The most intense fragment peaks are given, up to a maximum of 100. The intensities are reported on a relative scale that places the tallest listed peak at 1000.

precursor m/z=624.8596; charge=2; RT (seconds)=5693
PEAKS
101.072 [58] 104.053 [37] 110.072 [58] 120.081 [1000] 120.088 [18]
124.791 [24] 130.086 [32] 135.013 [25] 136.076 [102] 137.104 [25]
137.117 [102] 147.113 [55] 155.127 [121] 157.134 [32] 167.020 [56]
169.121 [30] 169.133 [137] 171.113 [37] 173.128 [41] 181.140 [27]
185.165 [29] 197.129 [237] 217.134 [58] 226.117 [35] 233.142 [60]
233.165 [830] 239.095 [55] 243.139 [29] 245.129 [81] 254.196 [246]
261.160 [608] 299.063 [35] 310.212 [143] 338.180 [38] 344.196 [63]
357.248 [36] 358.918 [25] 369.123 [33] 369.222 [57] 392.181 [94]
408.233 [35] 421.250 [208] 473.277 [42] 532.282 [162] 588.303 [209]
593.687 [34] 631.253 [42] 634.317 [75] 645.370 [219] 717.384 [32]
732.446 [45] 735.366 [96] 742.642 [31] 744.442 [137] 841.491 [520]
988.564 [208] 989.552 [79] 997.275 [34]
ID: LFFPVIYDVK(+8)
Estimated confidence: 99%
Mods: a heavy SILAC label on K10
Molecular formula: C58[13C]6H93N9[15N]2O14
Calculated monoisotopic mass: 1247.7045 Da
Error: +0.1 ppm
Matched intensity: 80%
Backbone bonds with an ion: 8 of 9
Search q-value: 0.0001
From protein: CCR4-NOT transcription complex subunit 7 (CNOT7, Q9UIV1)
Position in protein: 187-196
Protein's organism: Homo sapiens
Order not fixed by the main ion series: L1-F2
Marked peaks:
Imm-F	120.081
a2	233.165
b2	261.160
y7	841.491
y2	254.196
PV internal	197.129
y5	645.370
PVIYD internal	588.303
y8	988.564
y7(2+)	421.250
y4	532.282
PVI internal	310.212
PV-CO internal	169.133
y6	744.442
y1	155.127
Imm-Y	136.076
y1-H2O	137.117
IYD internal	392.181
FP internal	245.129
FPV internal	344.196
FP-CO internal	217.134
y3	369.222
PVIY internal	473.277
b3	408.233

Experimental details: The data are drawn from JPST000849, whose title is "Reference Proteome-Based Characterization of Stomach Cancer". The analysed material came from Homo sapiens. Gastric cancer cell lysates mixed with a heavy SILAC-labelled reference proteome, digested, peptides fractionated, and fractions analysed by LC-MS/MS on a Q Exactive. Recorded for this sample: strain: SNU-1; material: cells; health: stomach cancer; fraction: fraction 7. Protein cleavage by trypsin. Note that the data were acquired on Q Exactive with HCD fragmentation.